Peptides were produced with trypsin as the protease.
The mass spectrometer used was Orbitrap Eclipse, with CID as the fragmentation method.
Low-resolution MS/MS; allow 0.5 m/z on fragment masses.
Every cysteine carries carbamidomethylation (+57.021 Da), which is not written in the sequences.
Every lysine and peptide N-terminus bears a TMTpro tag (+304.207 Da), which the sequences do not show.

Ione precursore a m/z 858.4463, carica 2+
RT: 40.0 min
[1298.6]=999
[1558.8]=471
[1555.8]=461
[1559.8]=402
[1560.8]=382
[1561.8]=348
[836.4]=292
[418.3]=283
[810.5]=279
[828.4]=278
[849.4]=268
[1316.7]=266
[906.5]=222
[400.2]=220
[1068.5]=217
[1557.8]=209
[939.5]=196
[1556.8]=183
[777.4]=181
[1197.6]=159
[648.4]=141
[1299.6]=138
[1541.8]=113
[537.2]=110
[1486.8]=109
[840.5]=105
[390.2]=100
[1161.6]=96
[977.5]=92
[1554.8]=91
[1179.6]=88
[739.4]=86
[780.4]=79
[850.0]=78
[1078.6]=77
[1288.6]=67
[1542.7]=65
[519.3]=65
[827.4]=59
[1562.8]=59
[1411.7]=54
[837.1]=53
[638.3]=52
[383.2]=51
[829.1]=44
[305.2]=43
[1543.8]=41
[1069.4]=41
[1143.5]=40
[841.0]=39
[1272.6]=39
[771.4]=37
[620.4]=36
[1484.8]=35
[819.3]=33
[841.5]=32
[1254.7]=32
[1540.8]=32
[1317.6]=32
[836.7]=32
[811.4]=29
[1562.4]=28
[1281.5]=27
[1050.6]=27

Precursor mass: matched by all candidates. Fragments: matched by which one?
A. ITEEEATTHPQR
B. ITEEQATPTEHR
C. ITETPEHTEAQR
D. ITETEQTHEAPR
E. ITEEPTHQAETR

A = ITEEEATTHPQR. Matching b and y ions: 20 for A, 11 for B, 8 for C, 8 for D and 11 for E.

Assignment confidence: very high
Assignments:
| m/z | ion |
|---|---|
| 400.2 | y3 +PQR |
| 537.2 | y4 +H |
| 638.3 | y5 +T |
| 739.4 | y6 +T |
| 810.5 | y7 +A |
| 939.5 | y8 +E |
| 1068.5 | y9 +E |
| 1197.6 | y10 +E |
| 1298.6 | y11 +T |
| 418.3 | b1 +I |
| 648.4 | b3 +TE |
| 777.4 | b4 +E |
| 906.5 | b5 +E |
| 977.5 | b6 +A |
| 1078.6 | b7 +T |
| 1179.6 | b8 +T |
| 1316.7 | b9 +H |
| 1541.8 | b11 +PQ |
| 771.4 | b11^2 |
| 383.2 | y3-NH3 |
| 1161.6 | b8-H2O |
| 390.2 | a1 |
| 1288.6 | a9 |
| 849.4 | prec-H2O^2 |
| 811.4 | y7 isotope |
| 1069.4 | y9 isotope |
| 1299.6 | y11 isotope |
| 1317.6 | b9 isotope |
| 1542.7 | b11 isotope |